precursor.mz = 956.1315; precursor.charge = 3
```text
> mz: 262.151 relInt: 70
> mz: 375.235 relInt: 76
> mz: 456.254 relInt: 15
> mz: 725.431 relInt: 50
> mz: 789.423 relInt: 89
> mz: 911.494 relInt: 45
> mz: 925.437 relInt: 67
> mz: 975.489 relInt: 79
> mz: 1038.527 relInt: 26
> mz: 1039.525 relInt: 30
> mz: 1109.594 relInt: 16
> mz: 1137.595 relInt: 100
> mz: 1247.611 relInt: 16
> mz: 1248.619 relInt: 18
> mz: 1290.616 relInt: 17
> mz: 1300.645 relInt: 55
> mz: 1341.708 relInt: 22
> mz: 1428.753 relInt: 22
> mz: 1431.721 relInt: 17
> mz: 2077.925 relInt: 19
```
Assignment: ARDLPDEQIVYMSTGSQGEPM(ox)AVLSR
Match probability: 90%
Molecular formula: C120H196N34O43S2 | Matched intensity: 93% | Backbone bonds with an ion: 11 of 25 | Precursor neutral mass: 2865.373 Da | Order taken from the database: A1-L4, P5-Q8, S13-T14, G15-Q17, G18-E19, P20-V23, S25-R26
Assigned peaks: y2 = 262.151, y3 = 375.235, b4 = 456.254, y7-CH4SO = 725.431, y7 = 789.423, y9-CH4SO = 911.494, b8 = 925.437, y9 = 975.489, b9 = 1038.527, b9 13C = 1039.525, a10 = 1109.594, b10 = 1137.595, y12 = 1247.611, y12 13C = 1248.619, b11 = 1300.645, b12 = 1431.721, b19 = 2077.925

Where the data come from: In terms of species, the sample is from Microbacterium sp. The study examines the proteome of Microbacterium sp. HG3 exposed to 10 µM uranyl nitrate compared with unexposed control cultures. Samples were taken 30 min, 4 h and 24 h after exposure, and spectra were searched against a protein database derived from the strain's complete genome. Protein digestion was performed with trypsin. Instrument: Q Exactive HF.